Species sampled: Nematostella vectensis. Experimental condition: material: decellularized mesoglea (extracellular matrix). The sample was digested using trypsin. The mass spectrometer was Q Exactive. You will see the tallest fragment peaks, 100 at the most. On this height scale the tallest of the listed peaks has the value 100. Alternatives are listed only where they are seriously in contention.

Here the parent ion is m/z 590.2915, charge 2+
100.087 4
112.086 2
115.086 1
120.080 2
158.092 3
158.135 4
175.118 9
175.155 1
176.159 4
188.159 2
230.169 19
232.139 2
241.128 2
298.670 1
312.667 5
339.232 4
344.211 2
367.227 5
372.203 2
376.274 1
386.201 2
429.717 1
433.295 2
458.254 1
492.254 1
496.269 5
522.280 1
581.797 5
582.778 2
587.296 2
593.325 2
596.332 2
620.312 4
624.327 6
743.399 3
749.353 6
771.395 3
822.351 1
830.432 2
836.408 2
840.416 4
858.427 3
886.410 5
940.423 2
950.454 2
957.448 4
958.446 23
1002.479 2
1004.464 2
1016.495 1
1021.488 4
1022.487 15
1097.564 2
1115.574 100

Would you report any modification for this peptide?
Yes. Reportable: a TMT 6/10/11-plex tag on the N-terminus and oxidation on M6.

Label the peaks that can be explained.
175.118 y(1) +R | 367.227 b(1) +[TMT6plex]-H | 496.269 b(2) +E | 624.327 b(3) +Q | 771.395 b(4) +F | 386.201 b(4)(2+) | 858.427 b(5) +S | 429.717 b(5)(2+) | 158.092 y(1)-NH3 | 492.254 y(4)-CH4SO | 620.312 y(5)-CH4SO | 749.353 y(6)-CH4SO | 840.416 b(5)-H2O | 339.232 a(1) | 596.332 a(3) | 743.399 a(4) | 830.432 a(5) | 112.086 imm R-NH3 | 120.080 imm F | 230.169 intact tag

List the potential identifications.
[TMT6plex]-HEQFSM[Oxidation]R, very strong, 99%

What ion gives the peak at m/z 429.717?
At m/z 429.717: b(5)(2+), corresponding to the first 5 residues (HEQFS), charge 2+.

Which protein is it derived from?
Peptidase S1 domain-containing protein (NEMVEDRAFT_v1g105779, A7S5Y0), residues 80 to 86.

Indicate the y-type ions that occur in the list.
y1.